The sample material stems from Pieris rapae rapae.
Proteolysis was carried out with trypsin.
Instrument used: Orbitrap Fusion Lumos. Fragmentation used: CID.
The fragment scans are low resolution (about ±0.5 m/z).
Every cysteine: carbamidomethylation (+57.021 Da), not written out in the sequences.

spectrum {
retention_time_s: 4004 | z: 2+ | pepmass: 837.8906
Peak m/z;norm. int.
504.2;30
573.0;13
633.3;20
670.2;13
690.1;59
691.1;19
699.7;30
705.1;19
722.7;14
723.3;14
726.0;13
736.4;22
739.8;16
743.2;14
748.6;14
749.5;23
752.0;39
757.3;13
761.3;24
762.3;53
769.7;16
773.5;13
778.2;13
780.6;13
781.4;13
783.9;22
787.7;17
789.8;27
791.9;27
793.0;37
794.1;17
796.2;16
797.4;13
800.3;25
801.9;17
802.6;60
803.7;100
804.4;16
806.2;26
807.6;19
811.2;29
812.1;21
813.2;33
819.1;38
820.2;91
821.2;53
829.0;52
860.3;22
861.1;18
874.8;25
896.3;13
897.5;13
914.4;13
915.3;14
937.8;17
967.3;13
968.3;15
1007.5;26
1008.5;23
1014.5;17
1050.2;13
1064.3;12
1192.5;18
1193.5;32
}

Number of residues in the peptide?
15 residues in total.

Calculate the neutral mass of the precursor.
1673.767 Da, from (m/z − 1.00728) × 2.

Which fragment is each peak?
y4: 504.2
y5 +E: 633.3
y6 +G: 690.1
y7 +A: 761.3
y8 +V: 860.3
y9 +F: 1007.5
y11 +GQ: 1192.5
y13 2+ +FY: 752.0
y14 2+ +T: 802.6
b8: 914.4
precursor-H2O 2+: 829.0
y6 M+1: 691.1

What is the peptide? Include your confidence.
ATFYGQFVAGEDQNK - 99%

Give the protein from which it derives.
Proline dehydrogenase (PIBRA_LOCUS5000, A0A9P0X9P0, Pieris brassicae), residues 88 to 102 (other genes whose proteins hold it: 1).

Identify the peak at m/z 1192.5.
The signal at m/z 1192.5 corresponds to y11, namely the last 11 residues (GQFVAGEDQNK), charge 1+.

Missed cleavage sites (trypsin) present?
No missed sites.